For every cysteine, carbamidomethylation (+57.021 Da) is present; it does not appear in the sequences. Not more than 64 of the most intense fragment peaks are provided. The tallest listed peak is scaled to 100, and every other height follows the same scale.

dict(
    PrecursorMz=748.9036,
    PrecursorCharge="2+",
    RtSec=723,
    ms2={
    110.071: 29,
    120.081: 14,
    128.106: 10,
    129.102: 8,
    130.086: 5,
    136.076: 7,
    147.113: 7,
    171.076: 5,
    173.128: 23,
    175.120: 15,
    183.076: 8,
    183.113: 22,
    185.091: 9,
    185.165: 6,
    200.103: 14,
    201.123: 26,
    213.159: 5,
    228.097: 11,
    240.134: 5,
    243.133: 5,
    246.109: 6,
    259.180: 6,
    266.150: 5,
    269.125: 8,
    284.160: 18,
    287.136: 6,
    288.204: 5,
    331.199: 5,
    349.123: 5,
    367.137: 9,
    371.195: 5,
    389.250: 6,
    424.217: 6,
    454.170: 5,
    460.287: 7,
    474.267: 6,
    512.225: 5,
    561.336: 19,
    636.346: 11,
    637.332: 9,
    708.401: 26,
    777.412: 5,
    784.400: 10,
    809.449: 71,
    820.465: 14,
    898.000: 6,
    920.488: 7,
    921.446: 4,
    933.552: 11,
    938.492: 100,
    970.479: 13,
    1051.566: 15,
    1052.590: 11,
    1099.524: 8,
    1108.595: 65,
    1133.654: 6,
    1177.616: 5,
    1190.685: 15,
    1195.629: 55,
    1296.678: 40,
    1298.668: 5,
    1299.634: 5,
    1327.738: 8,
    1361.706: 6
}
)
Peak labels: 175.120 y1; 288.204 y2; 389.250 y3; 460.287 y4; 561.336 y5; 708.401 y6; 809.449 y7; 938.492 y8; 1108.595 y10; 1195.629 y11; 1296.678 y12; 201.123 b2; 920.488 y8-H2O; 1177.616 y11-H2O; 183.113 b2-H2O; 284.160 b3-H2O; 371.195 b4-H2O; 173.128 a2; 228.097 int TSG-H2O; 243.133 int LE; 246.109 int TSG; 120.081 F immonium
Leading candidate: VTTSGLETFTATLR
ID confidence: very strong, 99%
PTMs: none
Chemical formula: C65H109N17O23
Precursor mass error: +3.0 ppm
Matched intensity: 61%
Order taken from the database: V1-T2, G5-L6
Likely co-fragmented peptide: AQSLEWFYNNVK (2+), giving 147.113 y1; 200.103 b2; 287.136 b3; 474.267 y4; 637.332 y5; 784.400 y6; 970.479 y7; 1099.524 y8; 1299.634 y10

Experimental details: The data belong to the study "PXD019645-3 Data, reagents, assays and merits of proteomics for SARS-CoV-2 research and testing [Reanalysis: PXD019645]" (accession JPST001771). Sample conditions: material: cells. Proteolysis was carried out with trypsin. Which instrument? Orbitrap Fusion Lumos.